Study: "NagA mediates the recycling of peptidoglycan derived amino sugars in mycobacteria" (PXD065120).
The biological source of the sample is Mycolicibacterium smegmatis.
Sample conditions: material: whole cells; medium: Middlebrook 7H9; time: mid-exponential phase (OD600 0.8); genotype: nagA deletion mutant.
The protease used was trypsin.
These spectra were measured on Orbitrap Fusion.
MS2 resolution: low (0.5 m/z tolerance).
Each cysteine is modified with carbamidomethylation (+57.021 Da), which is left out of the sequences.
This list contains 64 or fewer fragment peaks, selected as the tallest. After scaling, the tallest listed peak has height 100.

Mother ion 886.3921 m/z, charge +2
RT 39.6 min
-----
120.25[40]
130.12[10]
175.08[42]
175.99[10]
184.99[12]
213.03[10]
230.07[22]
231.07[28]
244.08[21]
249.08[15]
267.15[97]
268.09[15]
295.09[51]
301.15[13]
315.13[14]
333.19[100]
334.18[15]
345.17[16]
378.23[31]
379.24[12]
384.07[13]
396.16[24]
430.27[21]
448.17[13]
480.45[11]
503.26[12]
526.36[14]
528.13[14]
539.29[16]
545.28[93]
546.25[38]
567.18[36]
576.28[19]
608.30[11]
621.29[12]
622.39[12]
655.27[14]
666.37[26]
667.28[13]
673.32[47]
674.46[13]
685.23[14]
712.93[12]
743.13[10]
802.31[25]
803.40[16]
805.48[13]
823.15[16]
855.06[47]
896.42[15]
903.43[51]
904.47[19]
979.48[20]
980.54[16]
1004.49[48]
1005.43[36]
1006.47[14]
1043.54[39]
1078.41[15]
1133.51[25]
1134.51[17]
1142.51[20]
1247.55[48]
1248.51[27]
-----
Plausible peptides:
- FFTENETTEQPDGTR (confident, 99%)
Modifications: none | Molecular formula: C75H110N20O30 | Monoisotopic mass: 1770.7697 Da | Precursor error: -0.0 ppm | Explained intensity: 58% | Backbone bonds with an ion: 12 of 14 | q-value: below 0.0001 | Protein: Methionine--tRNA ligase (metG, I7FSA8) | Protein positions: 133-147 | Measured neutral mass: 1770.770 Da | Order taken from the database: G13-T14
Fragment ions:
175.08 → y1
333.19 → y3
448.17 → y4
545.28 → y5
673.32 → y6
802.31 → y7
903.43 → y8
1004.49 → y9
1133.51 → y10
567.18 → y10++
1247.55 → y11
295.09 → b2
396.16 → b3
315.13 → y3-H2O
655.27 → y6-H2O
378.23 → b3-H2O
621.29 → b5-H2O
267.15 → a2
546.25 → y5 13C
674.46 → y6 13C
803.40 → y7 13C
904.47 → y8 13C
1005.43 → y9 13C
1134.51 → y10 13C
1248.51 → y11 13C